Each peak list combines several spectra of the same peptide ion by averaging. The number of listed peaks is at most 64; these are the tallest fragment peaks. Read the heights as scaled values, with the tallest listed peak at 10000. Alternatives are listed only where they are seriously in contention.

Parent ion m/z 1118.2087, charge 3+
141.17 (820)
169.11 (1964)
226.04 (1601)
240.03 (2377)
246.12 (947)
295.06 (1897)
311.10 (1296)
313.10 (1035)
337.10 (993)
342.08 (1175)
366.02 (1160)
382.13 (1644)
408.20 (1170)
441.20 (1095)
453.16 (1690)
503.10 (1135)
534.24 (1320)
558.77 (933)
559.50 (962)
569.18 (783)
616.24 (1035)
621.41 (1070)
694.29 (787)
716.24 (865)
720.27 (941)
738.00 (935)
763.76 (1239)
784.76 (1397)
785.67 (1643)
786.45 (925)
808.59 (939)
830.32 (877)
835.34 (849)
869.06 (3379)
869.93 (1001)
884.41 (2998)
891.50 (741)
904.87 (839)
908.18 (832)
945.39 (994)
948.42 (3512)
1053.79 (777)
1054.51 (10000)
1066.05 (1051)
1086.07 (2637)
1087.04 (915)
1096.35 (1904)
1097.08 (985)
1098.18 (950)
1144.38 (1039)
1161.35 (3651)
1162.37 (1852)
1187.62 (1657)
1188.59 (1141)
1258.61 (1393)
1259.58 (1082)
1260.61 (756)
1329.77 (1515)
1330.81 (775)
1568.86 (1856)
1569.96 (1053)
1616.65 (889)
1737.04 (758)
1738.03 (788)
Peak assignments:
534.24	y4
835.34	y7 +STL
948.42	y8 +L
558.77	y10^2+ +PA
1187.62	y11 +A
1258.61	y12 +A
1329.77	y13 +A
1568.86	y16 +PAA
784.76	y16^2+
1737.04	y18 +PA
869.06	y18^2+
904.87	y19^2+ +A
1096.35	y23^2+
1086.07	y32^3+
342.08	b3 +PED
441.20	b4 +V
569.18	b5 +Q
716.24	b6 +M(+15.99)
830.32	b7 +N
945.39	b8 +D
1161.35	b10 +SE
694.29	b12^2+ +PQ(+0.98)
1616.65	b15 +SAA
1144.38	b10-NH3
1162.37	b10 13C
1188.59	y11 13C
1330.81	y13 13C
1569.96	y16 13C
1738.03	y18 13C
Call: PEDVQM(+15.99)NDSEPQ(+0.98)SAAPAPAAAAAPALSTLHHLK
Est. probability: 0.95
Modifications: oxidation on M6 and deamidation on Q12 | Elemental formula: C143H226N40O51S | Cleavages seen: 19 of 32 | Residues the ladder does not order: E2-D3, S9-E10, P11-Q12, S13-A14, P16-A17, P18-A20, P24-A25, S27-L29, H30-K33

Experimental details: Species: Zea mays. Note that fragmentation was by HCD. Fragment masses are of low resolution, good to about 0.5 m/z.